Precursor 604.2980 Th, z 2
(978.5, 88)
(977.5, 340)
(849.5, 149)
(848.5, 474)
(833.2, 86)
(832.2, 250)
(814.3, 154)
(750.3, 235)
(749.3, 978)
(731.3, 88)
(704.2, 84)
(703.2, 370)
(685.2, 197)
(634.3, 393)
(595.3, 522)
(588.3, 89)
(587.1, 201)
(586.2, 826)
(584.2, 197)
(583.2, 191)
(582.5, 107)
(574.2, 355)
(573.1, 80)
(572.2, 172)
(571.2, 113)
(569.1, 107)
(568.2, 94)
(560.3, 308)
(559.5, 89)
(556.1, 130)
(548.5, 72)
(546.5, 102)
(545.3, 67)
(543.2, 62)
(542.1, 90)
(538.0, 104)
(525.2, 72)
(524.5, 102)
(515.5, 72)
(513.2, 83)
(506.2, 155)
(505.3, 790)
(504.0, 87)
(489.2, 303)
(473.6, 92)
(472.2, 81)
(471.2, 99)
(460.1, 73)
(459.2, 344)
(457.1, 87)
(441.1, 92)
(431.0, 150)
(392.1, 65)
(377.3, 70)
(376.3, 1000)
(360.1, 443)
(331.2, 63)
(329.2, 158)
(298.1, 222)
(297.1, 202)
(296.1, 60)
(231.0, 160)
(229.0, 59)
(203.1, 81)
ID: TEEVDEEK(tmt)
Certainty: almost certain, 99%
Elemental formula: C47[13C]4H83N10[15N]O22
Mass error: -0.3 ppm
Share of listed intensity explained: 63%
Precursor neutral mass: 1206.581 Da
Fragment annotation:
- 376.3: y1
- 505.3: y2
- 634.3: y3
- 749.3: y4
- 848.5: y5
- 977.5: y6
- 489.2: y6 2+
- 231.0: b2
- 360.1: b3
- 459.2: b4
- 574.2: b5
- 703.2: b6
- 832.2: b7
- 731.3: y4-H2O
- 441.1: b4-H2O
- 685.2: b6-H2O
- 814.3: b7-H2O
- 203.1: a2
- 595.3: prec-H2O 2+
- 377.3: y1 M+1
- 460.1: b4 M+1
- 506.2: y2 M+1
- 704.2: b6 M+1
- 750.3: y4 M+1
- 833.2: b7 M+1
- 849.5: y5 M+1
- 978.5: y6 M+1

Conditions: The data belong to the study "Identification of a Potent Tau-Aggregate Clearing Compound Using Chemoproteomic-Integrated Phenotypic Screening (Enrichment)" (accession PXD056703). Source species: Homo sapiens. Conditions of this sample: strain: SH-SY5Y; material: cell lysate; extract: streptavidin enrichment of probe-labelled proteins. Cleavage enzyme: trypsin. The peptide ions were fragmented by CID; the mass spectrometer was Orbitrap Fusion Lumos. Low-resolution MS/MS; allow 0.5 m/z on fragment masses.